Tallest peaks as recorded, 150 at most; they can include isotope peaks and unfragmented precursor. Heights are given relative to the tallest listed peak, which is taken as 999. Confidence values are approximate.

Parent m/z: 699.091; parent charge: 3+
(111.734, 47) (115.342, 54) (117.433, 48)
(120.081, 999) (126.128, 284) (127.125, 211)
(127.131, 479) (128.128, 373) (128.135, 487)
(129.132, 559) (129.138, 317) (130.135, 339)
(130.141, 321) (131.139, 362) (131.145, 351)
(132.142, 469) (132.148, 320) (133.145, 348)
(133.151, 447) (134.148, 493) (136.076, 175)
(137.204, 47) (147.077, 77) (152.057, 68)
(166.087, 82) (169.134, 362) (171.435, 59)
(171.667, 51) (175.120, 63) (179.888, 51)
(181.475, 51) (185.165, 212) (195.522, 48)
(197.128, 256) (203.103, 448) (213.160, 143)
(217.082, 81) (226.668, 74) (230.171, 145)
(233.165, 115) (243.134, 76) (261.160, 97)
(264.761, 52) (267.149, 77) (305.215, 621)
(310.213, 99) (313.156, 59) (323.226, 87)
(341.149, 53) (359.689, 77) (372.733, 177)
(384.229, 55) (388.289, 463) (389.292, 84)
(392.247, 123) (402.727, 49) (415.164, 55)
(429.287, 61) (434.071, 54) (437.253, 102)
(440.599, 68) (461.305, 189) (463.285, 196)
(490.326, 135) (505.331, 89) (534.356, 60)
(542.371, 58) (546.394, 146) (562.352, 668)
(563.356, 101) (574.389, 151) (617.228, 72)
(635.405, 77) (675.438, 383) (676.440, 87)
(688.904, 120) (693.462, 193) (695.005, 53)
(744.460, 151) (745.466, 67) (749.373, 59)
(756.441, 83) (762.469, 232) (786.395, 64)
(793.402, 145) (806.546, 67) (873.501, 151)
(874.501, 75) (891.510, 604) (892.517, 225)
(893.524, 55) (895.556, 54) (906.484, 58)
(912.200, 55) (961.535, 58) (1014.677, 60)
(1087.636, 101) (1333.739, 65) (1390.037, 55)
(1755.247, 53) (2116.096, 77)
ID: (tmtpro)-SAVLSEPVLFLK(tmtpro)PS (high)
Modified residues: a TMTpro tag on the N-terminus and a TMTpro tag on K12; Elemental formula: C86[13C]14H165N17[15N]4O26; Theoretical neutral mass: 2094.2586 Da; Explained intensity: 67%; Bond coverage: 10 of 13; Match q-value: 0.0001; Measured neutral mass: 2094.251 Da
Ion assignments:
y2: 203.10
y3: 635.41
y5: 895.56
b1: 392.25
b2: 463.29
b3: 562.35
b4: 675.44
b5: 762.47
b6: 891.51
b8: 1087.64
b5-H2O: 744.46
b6-H2O: 873.50
a3: 534.36
internal-PVL: 310.21
internal-FLK(tmtpro): 693.46
internal-LFLK(tmtpro): 806.55
immonium F: 120.08
tag ion: 305.22
reporter ion: 126.13
reporter ion: 127.13
reporter ion: 127.13
reporter ion: 128.13
reporter ion: 128.14
reporter ion: 129.13
reporter ion: 129.14
reporter ion: 130.14
reporter ion: 130.14
reporter ion: 131.14
reporter ion: 131.15
reporter ion: 132.14
reporter ion: 132.15
reporter ion: 133.15
reporter ion: 133.15
reporter ion: 134.15
b3 13C: 563.36
b4 13C: 676.44
b5-H2O 13C: 745.47
b6-H2O 13C: 874.50
b6 13C: 892.52
b6 13C2: 893.52

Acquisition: The sample was prepared from Homo sapiens. Proteins were subjected to digestion with trypsin. MS2 spectra: HCD, acquired on Orbitrap Exploris 480.